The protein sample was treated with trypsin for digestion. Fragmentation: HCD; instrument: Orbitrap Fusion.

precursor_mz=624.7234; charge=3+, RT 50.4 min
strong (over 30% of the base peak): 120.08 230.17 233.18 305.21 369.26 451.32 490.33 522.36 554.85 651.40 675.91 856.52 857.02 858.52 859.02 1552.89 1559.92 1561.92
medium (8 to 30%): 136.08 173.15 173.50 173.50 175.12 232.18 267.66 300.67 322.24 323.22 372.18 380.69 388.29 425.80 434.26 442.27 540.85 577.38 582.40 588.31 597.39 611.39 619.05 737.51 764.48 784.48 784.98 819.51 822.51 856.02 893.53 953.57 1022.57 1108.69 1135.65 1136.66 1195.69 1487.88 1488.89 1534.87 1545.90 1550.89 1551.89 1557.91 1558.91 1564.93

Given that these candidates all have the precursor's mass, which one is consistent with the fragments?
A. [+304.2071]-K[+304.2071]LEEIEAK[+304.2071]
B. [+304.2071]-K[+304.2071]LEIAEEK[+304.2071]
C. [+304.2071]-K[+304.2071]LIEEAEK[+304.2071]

Candidate A.

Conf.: almost certain, 99%
What each peak is: whole tag (305.21), b1²⁺ (369.26), internal LEE (372.18), b2²⁺ (425.80), y1 (451.32), b3²⁺ (490.33), y2 (522.36), b4²⁺ (554.85), b5²⁺ (611.39), precursor-NH3³⁺ (619.05), y3 (651.40), b6²⁺ (675.91), b1 (737.51), y4 (764.48), y5 (893.53), y6 (1022.57), b4 (1108.69), y7 (1135.65), y7 iso1 (1136.66)